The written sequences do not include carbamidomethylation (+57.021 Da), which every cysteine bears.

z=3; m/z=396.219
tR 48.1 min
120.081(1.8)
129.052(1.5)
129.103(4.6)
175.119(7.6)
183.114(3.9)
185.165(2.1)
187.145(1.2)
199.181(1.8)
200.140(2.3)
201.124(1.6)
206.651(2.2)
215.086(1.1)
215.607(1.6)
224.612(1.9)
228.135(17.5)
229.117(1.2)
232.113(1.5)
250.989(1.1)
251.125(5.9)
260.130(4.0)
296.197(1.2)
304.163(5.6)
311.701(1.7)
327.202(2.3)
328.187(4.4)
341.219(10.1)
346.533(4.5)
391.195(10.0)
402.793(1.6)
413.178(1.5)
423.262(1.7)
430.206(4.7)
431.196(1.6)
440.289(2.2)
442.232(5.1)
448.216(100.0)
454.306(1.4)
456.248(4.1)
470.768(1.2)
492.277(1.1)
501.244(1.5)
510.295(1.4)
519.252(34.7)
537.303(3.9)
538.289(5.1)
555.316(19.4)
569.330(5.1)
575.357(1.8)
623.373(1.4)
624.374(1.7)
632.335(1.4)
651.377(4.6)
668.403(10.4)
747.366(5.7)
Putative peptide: LNLVDLAGSER, very high, 98%
PTMs: none
Elemental formula: C50H87N15O18
Explained intensity: 84%
Peak assignments:
ion	m/z
y1	175.119
a2	200.140
int. DL-CO	201.124
y4-H2O^2	215.607
y4^2	224.612
b2	228.135
int. DL	229.117
y5-H2O^2	251.125
y5^2	260.130
y2	304.163
int. NLV	327.202
int. LVD	328.187
b3	341.219
y3	391.195
b4-NH3	423.262
y4-H2O	430.206
b4	440.289
int. NLVD	442.232
y4	448.216
y5-H2O	501.244
y5	519.252
b5-H2O	537.303
b5-NH3	538.289
b5	555.316
y6	632.335
b6-NH3	651.377
b6	668.403
y7	747.366

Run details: The analysed material came from Homo sapiens. The fragmentation method was HCD.